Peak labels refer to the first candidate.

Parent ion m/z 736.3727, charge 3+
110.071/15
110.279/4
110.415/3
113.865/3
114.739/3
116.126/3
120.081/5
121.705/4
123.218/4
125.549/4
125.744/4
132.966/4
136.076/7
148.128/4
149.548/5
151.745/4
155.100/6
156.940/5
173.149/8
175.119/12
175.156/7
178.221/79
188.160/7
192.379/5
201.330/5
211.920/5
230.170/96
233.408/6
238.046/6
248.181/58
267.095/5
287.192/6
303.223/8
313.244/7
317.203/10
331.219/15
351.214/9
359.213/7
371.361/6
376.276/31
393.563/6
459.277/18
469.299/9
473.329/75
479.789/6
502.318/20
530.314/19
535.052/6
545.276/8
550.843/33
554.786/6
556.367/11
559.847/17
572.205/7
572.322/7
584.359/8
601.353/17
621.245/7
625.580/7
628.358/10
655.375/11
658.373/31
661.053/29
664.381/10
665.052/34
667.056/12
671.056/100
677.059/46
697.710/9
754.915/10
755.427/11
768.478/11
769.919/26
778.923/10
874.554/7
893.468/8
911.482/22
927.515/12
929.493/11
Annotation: whole tag at 230.170, y(2) at 473.329, y(8)-H3PO4^2+ at 550.843, b(5) at 658.373, y(1) at 376.276, b(8)-H3PO4 at 911.482, a(3) at 502.318, b(3) at 530.314, b(2) at 459.277, b(4) at 601.353, b(1) at 331.219, b(6) at 755.427, y(3)-H3PO4 at 556.367, int PPR at 351.214, a(1) at 303.223
Interpretation: [+229.1629]-TQAAGPSS[+79.9663]PPRPPT[+79.9663]PK[+229.1629]
Conf.: 80%
Other contenders: [+229.1629]-TQAAGPS[+79.9663]SPPRPPT[+79.9663]PK[+229.1629], probability 15%
These differ only in where the modification sits.
Protein match: DNA repair protein XRCC1 (Xrcc1, Q60596)
Organism: Mus musculus

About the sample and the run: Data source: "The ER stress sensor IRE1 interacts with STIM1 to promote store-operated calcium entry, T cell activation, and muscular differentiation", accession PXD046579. The sample originates from Mus musculus. Sample details: strain: mouse embryonic fibroblasts; material: cells; medium: 25 mM glucose medium; extract: Fe-NTA phosphopeptide enrichment; mixed genotypes: IRE1 knockout and IRE1 knockout with IRE1-HA re-expression. Protein cleavage by trypsin. Instrument and fragmentation method: Orbitrap Fusion Lumos, HCD.